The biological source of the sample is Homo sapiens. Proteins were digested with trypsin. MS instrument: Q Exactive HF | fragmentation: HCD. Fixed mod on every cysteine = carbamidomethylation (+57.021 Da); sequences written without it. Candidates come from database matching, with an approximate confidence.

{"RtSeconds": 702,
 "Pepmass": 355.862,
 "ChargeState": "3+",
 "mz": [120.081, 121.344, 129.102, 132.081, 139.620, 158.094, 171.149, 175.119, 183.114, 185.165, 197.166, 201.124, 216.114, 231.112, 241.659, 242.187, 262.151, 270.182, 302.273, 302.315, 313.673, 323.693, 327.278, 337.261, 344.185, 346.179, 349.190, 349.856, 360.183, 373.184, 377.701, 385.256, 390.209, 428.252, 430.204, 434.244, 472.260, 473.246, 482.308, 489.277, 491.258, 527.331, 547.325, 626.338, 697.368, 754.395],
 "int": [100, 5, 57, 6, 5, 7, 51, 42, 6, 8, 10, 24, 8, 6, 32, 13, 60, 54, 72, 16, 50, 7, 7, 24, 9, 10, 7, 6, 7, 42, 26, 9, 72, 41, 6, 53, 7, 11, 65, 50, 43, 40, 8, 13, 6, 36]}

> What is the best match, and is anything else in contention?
{"DKLAFTQSR": "99%"}

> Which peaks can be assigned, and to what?
175.119	y1
262.151	y2
390.209	y3
491.258	y4
428.252	b4
158.094	y1-NH3
373.184	y3-NH3
473.246	y4-H2O
346.179	y6-H2O++
349.856	precursor-H2O+++
120.081	imm. F

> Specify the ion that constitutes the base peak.
That peak, m/z 120.081, is imm. F: the immonium ion of phenylalanine.

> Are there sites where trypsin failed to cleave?
Yes; the enzyme missed 1, after K2.

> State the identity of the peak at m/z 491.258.
The peak at m/z 491.258 comes from y4, that is, the last 4 residues (TQSR), charge 1+.